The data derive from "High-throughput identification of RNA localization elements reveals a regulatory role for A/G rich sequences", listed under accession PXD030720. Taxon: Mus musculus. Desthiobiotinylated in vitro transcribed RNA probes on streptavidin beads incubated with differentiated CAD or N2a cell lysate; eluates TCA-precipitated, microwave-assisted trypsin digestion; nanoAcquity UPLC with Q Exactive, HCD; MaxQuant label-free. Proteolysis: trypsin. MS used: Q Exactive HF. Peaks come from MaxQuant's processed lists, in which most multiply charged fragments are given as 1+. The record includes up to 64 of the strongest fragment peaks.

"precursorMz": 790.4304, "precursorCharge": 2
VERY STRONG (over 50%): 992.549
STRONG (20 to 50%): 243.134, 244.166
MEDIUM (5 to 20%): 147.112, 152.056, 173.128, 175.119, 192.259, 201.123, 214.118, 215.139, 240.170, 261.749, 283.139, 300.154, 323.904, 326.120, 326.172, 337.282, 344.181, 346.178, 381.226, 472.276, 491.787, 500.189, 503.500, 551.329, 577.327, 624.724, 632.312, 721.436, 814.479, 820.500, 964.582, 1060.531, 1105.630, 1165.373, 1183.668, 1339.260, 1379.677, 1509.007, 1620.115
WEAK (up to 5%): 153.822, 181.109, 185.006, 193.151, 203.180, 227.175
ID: IETMLGDVAVAVHPK (99%)
Mods: none | Formula: C70H118N18O21S | Monoisotopic mass: 1578.8440 Da | Backbone bonds with an ion: 10 of 14 | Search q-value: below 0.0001 | Residues whose order the peaks leave open: I1-E2, G6-D7, A9-V10, A11-V12
Fragment matches:
- 147.112: y1
- 215.139: a2
- 243.134: b2
- 244.166: y2
- 326.172: b3-H2O
- 344.181: b3
- 346.178: internal TML
- 381.226: y3
- 551.329: y5
- 721.436: y7
- 820.500: y8
- 992.549: y10
- 1105.630: y11